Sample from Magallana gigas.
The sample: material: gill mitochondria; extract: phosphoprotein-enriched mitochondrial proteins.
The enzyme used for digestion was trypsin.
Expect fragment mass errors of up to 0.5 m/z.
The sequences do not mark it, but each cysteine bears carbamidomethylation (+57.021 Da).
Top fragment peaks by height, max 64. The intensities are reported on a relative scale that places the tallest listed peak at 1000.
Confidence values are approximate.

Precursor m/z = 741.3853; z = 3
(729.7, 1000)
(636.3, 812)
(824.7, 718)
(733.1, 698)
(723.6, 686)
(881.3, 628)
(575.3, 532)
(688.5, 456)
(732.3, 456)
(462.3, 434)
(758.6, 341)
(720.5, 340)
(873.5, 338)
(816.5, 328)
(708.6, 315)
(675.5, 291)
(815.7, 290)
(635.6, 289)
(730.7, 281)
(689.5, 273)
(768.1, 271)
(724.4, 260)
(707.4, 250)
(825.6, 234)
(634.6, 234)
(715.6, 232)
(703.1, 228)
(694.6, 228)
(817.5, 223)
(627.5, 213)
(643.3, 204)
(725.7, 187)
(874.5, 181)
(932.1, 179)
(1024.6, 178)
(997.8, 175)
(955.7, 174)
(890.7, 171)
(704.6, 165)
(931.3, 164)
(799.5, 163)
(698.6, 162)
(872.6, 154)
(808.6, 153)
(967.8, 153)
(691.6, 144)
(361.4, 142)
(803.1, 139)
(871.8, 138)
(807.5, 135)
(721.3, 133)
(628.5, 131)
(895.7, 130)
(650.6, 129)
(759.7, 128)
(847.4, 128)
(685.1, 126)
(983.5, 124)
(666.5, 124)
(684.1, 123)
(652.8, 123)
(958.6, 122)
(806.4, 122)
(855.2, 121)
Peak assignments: y(4) at 462.3, y(5) +L at 575.3, y(6) +I at 688.5, y(7) +Q at 816.5, y(8) +G at 873.5, y(12)²⁺ at 652.8, b(13)²⁺ at 675.5, b(15)²⁺ +GQ at 768.1, b(16)²⁺ +I at 824.7, b(17)²⁺ +L at 881.3, b(20)²⁺ +TAD at 1024.6, y(9)-H2O at 983.5, y(8)+i at 874.5
Sequence: EALHPVGITTDSQGQILTADR
Confidence: secure, 99%
Mods: none; Elemental formula: C94H156N28O34; Calculated mass: 2221.1339 Da; Precursor mass error: +0.1 ppm; Cleavages seen: 7 of 20; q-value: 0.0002; Protein match: Tripartite motif-containing protein 2 (CGI_10004543, K1PXJ6); Position in protein: 208-228; Organism: Magallana gigas; Precursor neutral mass: 2221.134 Da